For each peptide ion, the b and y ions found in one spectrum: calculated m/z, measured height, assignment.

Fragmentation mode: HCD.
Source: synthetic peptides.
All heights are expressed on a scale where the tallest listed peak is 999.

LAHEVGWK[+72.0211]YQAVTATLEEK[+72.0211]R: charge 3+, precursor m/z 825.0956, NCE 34
175.119	246	y(1)
185.128	17	b(2)
226.119	12	b(4)²⁺
322.187	81	b(3)
375.235	202	y(2)
397.203	10	b(7)²⁺
424.230	11	y(6)²⁺
451.230	131	b(4)
497.261	103	b(8)²⁺
504.278	159	y(3)
510.272	11	y(8)²⁺
550.298	150	b(5)
578.793	45	b(9)²⁺
607.320	96	b(6)
633.320	300	y(4)
642.822	59	b(10)²⁺
678.341	113	b(11)²⁺
746.404	258	y(5)
793.399	252	b(7)
847.452	482	y(6)
864.441	83	b(15)²⁺
918.489	411	y(7)
993.515	398	b(8)
1019.537	999	y(8)
1118.605	349	y(9)
1156.579	177	b(9)
1180.598	36	y(19)²⁺
1189.642	317	y(10)
1284.637	76	b(10)
1317.701	96	y(11)
1355.674	96	b(11)
1454.743	24	b(12)
1480.764	55	y(12)

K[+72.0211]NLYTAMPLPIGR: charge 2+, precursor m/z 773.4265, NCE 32
175.119	211	y(1)
232.140	130	y(2)
315.166	828	b(2)
345.224	38	y(3)
382.203	98	b(6)²⁺
428.250	634	b(3)
442.277	506	y(4)
555.361	26	y(5)
591.314	27	b(4)
601.318	5	b(10)²⁺
616.347	4	y(11)²⁺
652.414	999	y(6)
763.398	102	b(6)
783.455	399	y(7)
854.492	509	y(8)
955.539	915	y(9)
1118.603	597	y(10)
1201.629	40	b(10)
1231.687	308	y(11)
1345.730	168	y(12)

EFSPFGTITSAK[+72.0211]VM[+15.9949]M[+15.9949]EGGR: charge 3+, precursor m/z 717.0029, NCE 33
175.119	366	y(1)
232.140	141	y(2)
277.118	261	b(2)
289.162	439	y(3)
356.641	192	y(6)²⁺
364.150	101	b(3)
406.175	132	y(7)²⁺
418.204	354	y(4)
506.234	221	y(8)²⁺
541.752	113	y(9)²⁺
565.240	498	y(5)
585.268	60	y(10)²⁺
635.792	38	y(11)²⁺
665.293	39	b(6)
712.275	999	y(6)
766.341	106	b(7)
811.344	951	y(7)
893.429	143	y(16)²⁺
980.472	59	b(9)
1011.460	438	y(8)
1082.497	159	y(9)
1138.542	55	b(11)
1169.529	277	y(10)
1270.577	340	y(11)
1383.661	48	y(12)
1541.730	54	y(14)

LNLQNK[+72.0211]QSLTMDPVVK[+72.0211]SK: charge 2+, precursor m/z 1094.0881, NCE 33
147.113	55	y(1)
228.134	449	b(2)
234.145	180	y(2)
341.218	144	b(3)
434.261	599	y(3)
469.277	68	b(4)
533.329	350	y(4)
556.309	59	b(9)²⁺
583.320	92	b(5)
632.398	23	y(5)
729.451	999	y(6)
783.436	148	b(6)
844.477	156	y(7)
911.495	31	b(7)
975.518	121	y(8)
1076.566	313	y(9)
1111.611	27	b(9)
1189.650	130	y(10)
1276.682	296	y(11)
1404.740	161	y(12)
1604.856	60	y(13)
1718.899	57	y(14)

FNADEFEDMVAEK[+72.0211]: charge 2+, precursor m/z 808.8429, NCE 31
219.134	57	y(1)
262.119	999	b(2)
333.156	173	b(3)
348.177	296	y(2)
382.678	34	y(6)²⁺
419.214	595	y(3)
448.183	79	b(4)
518.282	532	y(4)
520.734	32	y(8)²⁺
577.225	184	b(5)
649.323	270	y(5)
678.287	100	y(11)²⁺
735.309	73	y(12)²⁺
764.349	615	y(6)
853.336	44	b(7)
893.392	248	y(7)
1040.460	364	y(8)
1099.404	51	b(9)
1169.503	184	y(9)
1284.530	214	y(10)
1355.567	245	y(11)
1469.610	96	y(12)

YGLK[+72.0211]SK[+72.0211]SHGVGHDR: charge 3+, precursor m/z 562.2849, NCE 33
175.119	375	y(1)
221.092	324	b(2)
290.146	48	y(2)
334.176	37	b(3)
389.191	172	y(7)²⁺
427.205	57	y(3)
432.707	124	y(8)²⁺
484.226	291	y(4)
532.765	153	y(9)²⁺
534.292	47	b(4)
576.281	994	y(10)²⁺
583.295	100	y(5)
640.316	542	y(6)
676.339	999	y(11)²⁺
732.881	285	y(12)²⁺
761.392	957	y(13)²⁺
777.375	233	y(7)
821.440	235	b(6)
864.407	356	y(8)
1064.523	112	y(9)
1151.555	268	y(10)
1351.671	19	y(11)

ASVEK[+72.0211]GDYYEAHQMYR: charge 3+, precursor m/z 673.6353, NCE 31
175.119	802	y(1)
258.145	255	b(3)
299.144	159	y(4)²⁺
338.182	196	y(2)
367.674	144	y(5)²⁺
387.187	219	b(4)
403.192	143	y(6)²⁺
467.714	124	y(7)²⁺
469.223	289	y(3)
549.245	402	y(8)²⁺
587.304	100	b(5)
597.281	631	y(4)
630.777	477	y(9)²⁺
643.283	57	b(11)²⁺
688.290	190	y(10)²⁺
716.801	999	y(11)²⁺
734.340	655	y(5)
759.352	13	b(7)
805.377	719	y(6)
816.859	563	y(12)²⁺
841.362	14	b(14)²⁺
881.380	310	y(13)²⁺
930.915	137	y(14)²⁺
934.420	747	y(7)
1085.479	11	b(9)
1097.483	397	y(8)
1260.547	268	y(9)
1375.574	92	y(10)
1432.595	323	y(11)

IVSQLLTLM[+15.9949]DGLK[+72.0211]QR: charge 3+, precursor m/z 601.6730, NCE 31
175.119	999	y(1)
213.160	468	b(2)
252.150	127	y(3)²⁺
303.178	382	y(2)
308.692	15	y(4)²⁺
428.250	134	b(4)
468.234	238	y(7)²⁺
503.294	754	y(3)
524.776	17	y(8)²⁺
541.334	228	b(5)
575.300	126	y(9)²⁺
616.378	294	y(4)
654.419	40	b(6)
673.399	268	y(5)
755.466	94	b(7)
788.426	965	y(6)
795.930	122	y(13)²⁺
845.464	65	y(14)²⁺
868.550	95	b(8)
935.461	452	y(7)
1048.546	133	y(8)
1149.593	96	y(9)
1262.677	79	y(10)
1375.761	12	y(11)

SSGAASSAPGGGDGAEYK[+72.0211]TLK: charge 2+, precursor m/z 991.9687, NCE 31
147.113	47	y(1)
175.071	14	b(2)
232.093	91	b(3)
260.197	23	y(2)
303.130	127	b(4)
361.245	54	y(3)
374.167	114	b(5)
461.199	65	b(6)
548.231	59	b(7)
561.361	70	y(4)
619.268	51	b(8)
634.312	17	y(12)²⁺
682.838	186	y(13)²⁺
718.357	59	y(14)²⁺
724.424	97	y(5)
761.873	3	y(15)²⁺
773.342	2	b(10)
853.467	43	y(6)
924.504	9	y(7)
981.525	153	y(8)
1096.552	31	y(9)
1153.573	48	y(10)
1210.595	68	y(11)
1267.616	92	y(12)
1364.669	999	y(13)
1435.706	81	y(14)
1522.738	68	y(15)
1609.770	79	y(16)
1680.807	15	y(17)

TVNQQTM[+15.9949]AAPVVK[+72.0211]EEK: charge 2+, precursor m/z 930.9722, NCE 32
147.113	68	y(1)
201.123	329	b(2)
276.155	104	y(2)
315.166	155	b(3)
405.198	152	y(3)
443.225	34	b(4)
571.283	139	b(5)
605.314	408	y(4)
645.834	50	y(11)²⁺
704.383	241	y(5)
773.893	51	y(13)²⁺
803.451	29	y(6)
830.914	81	y(14)²⁺
890.404	28	b(8)
900.504	999	y(7)
961.441	16	b(9)
971.541	380	y(8)
1042.578	257	y(9)
1189.613	181	y(10)
1290.661	135	y(11)
1418.720	43	y(12)

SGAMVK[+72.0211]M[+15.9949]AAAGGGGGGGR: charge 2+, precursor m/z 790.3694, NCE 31
145.061	117	b(2)
175.119	215	y(1)
216.098	604	b(3)
232.140	85	y(2)
289.162	51	y(3)
346.183	63	y(4)
347.138	614	b(4)
403.205	139	y(5)
446.207	288	b(5)
460.226	95	y(6)
467.712	9	y(12)²⁺
468.220	9	b(9)²⁺
503.738	13	b(10)²⁺
517.248	284	y(7)
532.249	9	b(11)²⁺
567.770	204	y(13)²⁺
574.269	912	y(8)
617.304	99	y(14)²⁺
645.306	886	y(9)
646.323	317	b(6)
682.824	19	y(15)²⁺
703.314	14	b(17)²⁺
716.343	883	y(10)
718.343	16	y(16)²⁺
746.853	7	y(17)²⁺
787.381	999	y(11)
793.358	75	b(7)
864.395	34	b(8)
934.416	625	y(12)
935.432	244	b(9)
1134.532	569	y(13)
1177.534	3	b(13)
1233.600	251	y(14)
1364.641	17	y(15)

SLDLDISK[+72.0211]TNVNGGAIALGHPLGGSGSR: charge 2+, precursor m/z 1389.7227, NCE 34
175.119	68	y(1)
201.123	122	b(2)
316.150	237	b(3)
319.172	36	y(3)
406.204	24	y(4)
429.234	68	b(4)
463.226	85	y(5)
520.247	189	y(6)
544.261	210	b(5)
633.331	61	y(7)
657.345	67	b(6)
730.384	999	y(8)
744.377	37	b(7)
867.443	154	y(9)
867.456	154	y(19)²⁺
917.980	17	y(20)²⁺
924.465	363	y(10)
944.494	18	b(8)
1037.549	194	y(11)
1045.541	22	b(9)
1108.586	260	y(12)
1221.670	106	y(13)
1258.652	19	b(11)
1292.707	40	y(14)
1349.728	57	y(15)
1372.695	28	b(12)
1406.750	150	y(16)
1486.738	19	b(14)
1520.793	244	y(17)
1619.861	55	y(18)
1733.904	68	y(19)
1834.952	113	y(20)